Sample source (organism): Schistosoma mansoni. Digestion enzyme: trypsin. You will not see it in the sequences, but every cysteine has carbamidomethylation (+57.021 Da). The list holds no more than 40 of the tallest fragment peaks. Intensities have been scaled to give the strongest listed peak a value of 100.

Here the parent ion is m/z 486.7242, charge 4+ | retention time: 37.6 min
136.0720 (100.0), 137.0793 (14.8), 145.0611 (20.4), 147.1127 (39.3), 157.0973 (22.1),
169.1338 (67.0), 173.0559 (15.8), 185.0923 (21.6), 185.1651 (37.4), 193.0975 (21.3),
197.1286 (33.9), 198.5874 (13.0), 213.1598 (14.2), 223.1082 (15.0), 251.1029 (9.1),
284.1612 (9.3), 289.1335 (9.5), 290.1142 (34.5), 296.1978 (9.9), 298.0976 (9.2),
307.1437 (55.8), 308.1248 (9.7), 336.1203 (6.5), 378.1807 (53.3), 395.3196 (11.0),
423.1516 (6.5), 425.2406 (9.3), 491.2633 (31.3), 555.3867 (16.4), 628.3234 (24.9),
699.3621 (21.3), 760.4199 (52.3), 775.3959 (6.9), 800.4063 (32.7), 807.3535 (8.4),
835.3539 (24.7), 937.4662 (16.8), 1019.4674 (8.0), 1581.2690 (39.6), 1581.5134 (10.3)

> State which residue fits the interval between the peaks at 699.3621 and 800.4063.
Spacing 101.0442 -> threonine (T), residue mass 101.0477.

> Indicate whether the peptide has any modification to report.
Yes, deamidation on N1.

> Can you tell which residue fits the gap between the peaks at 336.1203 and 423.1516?
Subtraction gives 87.0313, which matches the residue mass of serine (S) (87.0320).

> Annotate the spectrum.
a(2) = 145.0611; y(1) = 147.1127; b(2) = 173.0559; int. SPV = 284.1612; y(2)-H2O = 289.1335; y(2)-NH3 = 290.1142; y(2) = 307.1437; a(3) = 308.1248; b(3) = 336.1203; y(3) = 378.1807; b(4) = 423.1516; int. PVLD = 425.2406; y(4) = 491.2633; y(5) = 628.3234; y(6) = 699.3621; y(7) = 800.4063; y(8) = 937.4662

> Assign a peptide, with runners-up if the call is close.
N[+0.9840]GYSPVLDCHTAHIACK (0.98)

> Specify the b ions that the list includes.
b2, b3 and b4.

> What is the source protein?
Elongation factor 1-alpha (G4VAD2), residues 359 to 375.

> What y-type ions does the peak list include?
y1, y2, y3, y4, y5, y6, y7 and y8.